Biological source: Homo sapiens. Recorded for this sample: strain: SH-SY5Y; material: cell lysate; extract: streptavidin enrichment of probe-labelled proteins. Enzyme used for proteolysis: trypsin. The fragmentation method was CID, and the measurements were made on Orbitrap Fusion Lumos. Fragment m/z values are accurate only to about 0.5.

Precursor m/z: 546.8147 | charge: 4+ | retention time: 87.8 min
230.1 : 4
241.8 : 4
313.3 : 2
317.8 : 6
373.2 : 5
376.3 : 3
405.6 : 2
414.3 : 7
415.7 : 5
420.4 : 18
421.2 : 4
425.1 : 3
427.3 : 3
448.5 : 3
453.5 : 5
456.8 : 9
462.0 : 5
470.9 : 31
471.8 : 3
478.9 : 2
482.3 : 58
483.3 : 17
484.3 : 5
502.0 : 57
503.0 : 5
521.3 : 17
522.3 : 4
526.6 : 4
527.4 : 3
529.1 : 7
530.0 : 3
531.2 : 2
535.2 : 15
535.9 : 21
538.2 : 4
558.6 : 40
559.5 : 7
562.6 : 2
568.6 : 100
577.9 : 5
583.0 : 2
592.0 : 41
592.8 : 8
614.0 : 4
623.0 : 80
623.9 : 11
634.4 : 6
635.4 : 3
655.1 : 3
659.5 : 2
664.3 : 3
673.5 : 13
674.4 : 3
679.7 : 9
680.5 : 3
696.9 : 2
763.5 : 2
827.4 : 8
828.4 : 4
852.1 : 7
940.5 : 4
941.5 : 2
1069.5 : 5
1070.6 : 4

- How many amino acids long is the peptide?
  16 amino acid residues.

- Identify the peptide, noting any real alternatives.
  VLHGEQYLELYK[+229.1629]PLPR
Reliability: 0.99
Runners-up: none found

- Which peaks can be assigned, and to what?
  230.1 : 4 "none"
241.8 : 4 "none"
313.3 : 2 "none"
317.8 : 6 "none"
373.2 : 5 "none"
376.3 : 3 "none"
405.6 : 2 "none"
414.3 : 7 "none"
415.7 : 5 "none"
420.4 : 18 "y5++"
421.2 : 4 "none"
425.1 : 3 "none"
427.3 : 3 "none"
448.5 : 3 "none"
453.5 : 5 "none"
456.8 : 9 "none"
462.0 : 5 "none"
470.9 : 31 "b8++"
471.8 : 3 "none"
478.9 : 2 "none"
482.3 : 58 "y4+"
483.3 : 17 "y4+ M+1"
484.3 : 5 "none"
502.0 : 57 "y6++"
503.0 : 5 "none"
521.3 : 17 "none"
522.3 : 4 "none"
526.6 : 4 "none"
527.4 : 3 "none"
529.1 : 7 "none"
530.0 : 3 "none"
531.2 : 2 "none"
535.2 : 15 "b9++"
535.9 : 21 "none"
538.2 : 4 "none"
558.6 : 40 "y7++"
559.5 : 7 "none"
562.6 : 2 "none"
568.6 : 100 "b12+++"
577.9 : 5 "none"
583.0 : 2 "none"
592.0 : 41 "b10++"
592.8 : 8 "none"
614.0 : 4 "none"
623.0 : 80 "y8++"
623.9 : 11 "none"
634.4 : 6 "none"
635.4 : 3 "none"
655.1 : 3 "none"
659.5 : 2 "none"
664.3 : 3 "b6+"
673.5 : 13 "b11++"
674.4 : 3 "none"
679.7 : 9 "y9++"
680.5 : 3 "none"
696.9 : 2 "none"
763.5 : 2 "none"
827.4 : 8 "b7+"
828.4 : 4 "b7+ M+1"
852.1 : 7 "b12++"
940.5 : 4 "b8+"
941.5 : 2 "b8+ M+1"
1069.5 : 5 "b9+"
1070.6 : 4 "b9+ M+1"

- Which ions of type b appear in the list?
  b6, b7, b8, b9, b10, b11 and b12.